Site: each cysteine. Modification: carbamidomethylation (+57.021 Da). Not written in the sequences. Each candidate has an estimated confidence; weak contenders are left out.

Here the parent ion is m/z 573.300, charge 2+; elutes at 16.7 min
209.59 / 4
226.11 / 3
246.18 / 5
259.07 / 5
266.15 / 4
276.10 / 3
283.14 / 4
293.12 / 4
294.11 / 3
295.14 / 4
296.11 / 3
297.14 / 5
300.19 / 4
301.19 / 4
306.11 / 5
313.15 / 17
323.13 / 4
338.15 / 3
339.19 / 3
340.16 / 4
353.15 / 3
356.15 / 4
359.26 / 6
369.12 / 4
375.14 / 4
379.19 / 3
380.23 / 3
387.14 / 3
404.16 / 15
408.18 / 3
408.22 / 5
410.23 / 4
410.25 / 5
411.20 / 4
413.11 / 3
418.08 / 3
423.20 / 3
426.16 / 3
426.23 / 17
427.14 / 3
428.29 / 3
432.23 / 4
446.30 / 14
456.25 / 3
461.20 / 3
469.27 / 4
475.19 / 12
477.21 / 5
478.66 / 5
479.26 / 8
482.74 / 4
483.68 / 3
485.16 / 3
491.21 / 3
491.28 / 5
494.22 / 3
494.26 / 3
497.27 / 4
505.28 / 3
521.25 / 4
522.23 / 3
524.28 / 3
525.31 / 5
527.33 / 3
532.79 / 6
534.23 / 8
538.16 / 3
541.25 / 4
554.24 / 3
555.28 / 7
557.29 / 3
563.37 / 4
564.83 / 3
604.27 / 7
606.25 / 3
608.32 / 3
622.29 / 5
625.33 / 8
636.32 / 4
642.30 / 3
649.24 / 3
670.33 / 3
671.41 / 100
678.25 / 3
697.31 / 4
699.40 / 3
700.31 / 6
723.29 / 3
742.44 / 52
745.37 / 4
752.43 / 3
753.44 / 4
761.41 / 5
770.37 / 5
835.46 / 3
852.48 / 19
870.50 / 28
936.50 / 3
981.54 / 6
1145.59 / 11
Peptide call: M(+15.99)QQAPQSIVK (99%)
Modifications: oxidation on M1
Molecular formula: C48H84N14O16S
Theoretical neutral mass: 1144.5910 Da
Cleavages seen: 5 of 9
Precursor neutral mass: 1144.585 Da
Order not shown by the fragments: M1-Q2, P5-Q6, I8-K10
Annotated peaks: y3 +IVK = 359.26 | y4 +S = 446.30 | y6 +PQ = 671.41 | y7 +A = 742.44 | y8 +Q = 870.50 | b2 +M(+15.99)Q = 276.10 | b3 +Q = 404.16 | b4 +A = 475.19 | b6 +PQ = 700.31 | y4-H2O = 428.29 | y9-NH3 = 981.54 | y9-NH3++ = 491.28 | b2-NH3 = 259.07 | b3-NH3 = 387.14 | b4-CH4SO = 411.20 | b5-H2O = 554.24 | p = 1145.59 | internal SIV = 300.19 | internal PQS = 313.15 | internal PQSI = 426.23

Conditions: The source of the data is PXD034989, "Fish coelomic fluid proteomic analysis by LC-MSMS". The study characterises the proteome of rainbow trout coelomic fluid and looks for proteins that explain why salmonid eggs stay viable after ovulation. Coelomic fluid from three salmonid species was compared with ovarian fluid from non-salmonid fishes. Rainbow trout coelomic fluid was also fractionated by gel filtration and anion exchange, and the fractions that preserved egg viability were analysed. Digestion protease: trypsin. Data were collected on timsTOF Pro.